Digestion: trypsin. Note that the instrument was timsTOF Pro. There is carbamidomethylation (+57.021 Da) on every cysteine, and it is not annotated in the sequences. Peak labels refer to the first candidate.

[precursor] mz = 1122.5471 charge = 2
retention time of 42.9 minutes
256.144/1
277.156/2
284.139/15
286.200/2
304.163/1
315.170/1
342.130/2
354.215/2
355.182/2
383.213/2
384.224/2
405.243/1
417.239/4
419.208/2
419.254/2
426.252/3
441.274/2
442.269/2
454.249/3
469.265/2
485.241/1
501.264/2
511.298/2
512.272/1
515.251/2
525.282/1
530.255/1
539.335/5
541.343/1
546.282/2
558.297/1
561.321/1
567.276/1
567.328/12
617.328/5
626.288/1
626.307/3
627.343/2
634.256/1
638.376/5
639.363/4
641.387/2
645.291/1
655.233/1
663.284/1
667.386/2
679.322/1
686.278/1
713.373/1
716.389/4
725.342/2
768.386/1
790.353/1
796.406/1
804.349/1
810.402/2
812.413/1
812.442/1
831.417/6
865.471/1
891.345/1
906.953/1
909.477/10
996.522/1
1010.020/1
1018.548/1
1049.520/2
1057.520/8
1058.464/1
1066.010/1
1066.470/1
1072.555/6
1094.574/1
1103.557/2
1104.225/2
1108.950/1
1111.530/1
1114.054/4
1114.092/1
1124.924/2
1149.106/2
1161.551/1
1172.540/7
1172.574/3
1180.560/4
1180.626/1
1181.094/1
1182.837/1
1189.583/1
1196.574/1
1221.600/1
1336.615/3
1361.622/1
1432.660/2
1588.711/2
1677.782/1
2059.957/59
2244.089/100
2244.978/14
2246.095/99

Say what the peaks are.
304.16  y2
342.13  internal-DPE
417.24  y3
539.34  a5
546.28  y4
567.33  b5
617.33  y5
626.29  internal-PWVAGD
638.38  b6
716.39  y6
810.40  b8
831.42  y7
909.48  b9
1057.52  y9
1066.01  y19^2
1072.56  b10
1172.54  y10
1588.71  y14-H2O
1677.78  y15
2059.96  y18
2244.09  precursor

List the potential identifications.
* LAPWVAGDVYDPEDVAELER (99%)

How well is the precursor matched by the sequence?
The theoretical value, m/z 1122.5446, yields a relative error of +2.2 ppm.

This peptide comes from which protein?
Translocation and assembly module subunit TamA (CCNA_01675, A0A0H3C7Z3), residues 213 to 232.